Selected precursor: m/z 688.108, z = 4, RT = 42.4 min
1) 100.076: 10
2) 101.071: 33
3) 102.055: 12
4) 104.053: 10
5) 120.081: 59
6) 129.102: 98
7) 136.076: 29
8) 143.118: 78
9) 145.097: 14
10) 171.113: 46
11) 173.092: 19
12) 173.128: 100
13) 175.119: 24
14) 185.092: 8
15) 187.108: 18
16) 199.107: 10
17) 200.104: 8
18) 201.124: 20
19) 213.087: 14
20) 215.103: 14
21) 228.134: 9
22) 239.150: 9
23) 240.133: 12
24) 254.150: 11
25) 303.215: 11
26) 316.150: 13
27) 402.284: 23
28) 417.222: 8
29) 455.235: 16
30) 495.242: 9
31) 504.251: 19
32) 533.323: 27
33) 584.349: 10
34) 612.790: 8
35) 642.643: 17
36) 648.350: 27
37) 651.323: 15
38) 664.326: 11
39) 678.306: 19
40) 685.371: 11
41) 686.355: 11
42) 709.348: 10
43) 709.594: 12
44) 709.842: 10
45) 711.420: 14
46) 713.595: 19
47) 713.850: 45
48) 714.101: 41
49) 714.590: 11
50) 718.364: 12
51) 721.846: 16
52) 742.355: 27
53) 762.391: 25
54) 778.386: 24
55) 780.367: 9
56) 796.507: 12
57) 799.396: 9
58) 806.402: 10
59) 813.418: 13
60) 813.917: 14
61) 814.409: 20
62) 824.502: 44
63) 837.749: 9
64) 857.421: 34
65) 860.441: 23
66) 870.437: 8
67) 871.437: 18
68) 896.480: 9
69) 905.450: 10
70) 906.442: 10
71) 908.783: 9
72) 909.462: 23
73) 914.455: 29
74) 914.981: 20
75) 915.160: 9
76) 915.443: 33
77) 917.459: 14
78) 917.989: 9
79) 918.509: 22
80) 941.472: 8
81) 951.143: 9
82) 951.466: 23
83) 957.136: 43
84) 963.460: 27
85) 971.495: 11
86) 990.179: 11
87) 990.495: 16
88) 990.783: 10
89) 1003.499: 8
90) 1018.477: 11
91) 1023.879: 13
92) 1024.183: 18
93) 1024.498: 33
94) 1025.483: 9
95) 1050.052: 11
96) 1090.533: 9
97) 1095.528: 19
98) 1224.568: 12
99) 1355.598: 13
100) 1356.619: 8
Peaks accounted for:
101.071 imm Q
102.055 imm E
120.081 imm F
143.118 a2
171.113 b2
175.119 y1
417.222 y4
504.251 y5
642.643 y17+++
651.323 y6
664.326 y11++
711.420 b7
721.846 y12++
778.386 y13++
780.367 y7
796.507 a8
813.917 y14++
824.502 b8
857.421 y15++
860.441 y23+++
963.460 y17++
1024.498 y9
1050.052 b19++
Proposed peptides: {"GLLDRVGLPDSAIDRFPFEFSGGQR": "99%"}
Mods: none | Chemical formula: C123H189N35O37 | Matched intensity: 30% | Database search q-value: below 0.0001 | Protein: Oligopeptide/dipeptide ABC transporter, ATPase subunit (Amuc_1851, B2UN54) | Residues: 137-161 | Species: Akkermansia muciniphila | Stretches of unproven order: G1-L2, L3-G7, P9-D10, R15-F16, P17-F18, G22-Q24

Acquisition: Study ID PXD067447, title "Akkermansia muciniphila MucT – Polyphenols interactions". The biological material was derived from Akkermansia muciniphila ATCC BAA-835. Sample details: strain: MucT (ATCC BAA-835); material: cells; medium: basal medium; treatment: vehicle control; time: 21 h. Protease: trypsin. MS instrument: Orbitrap Exploris 480 | fragmentation: HCD.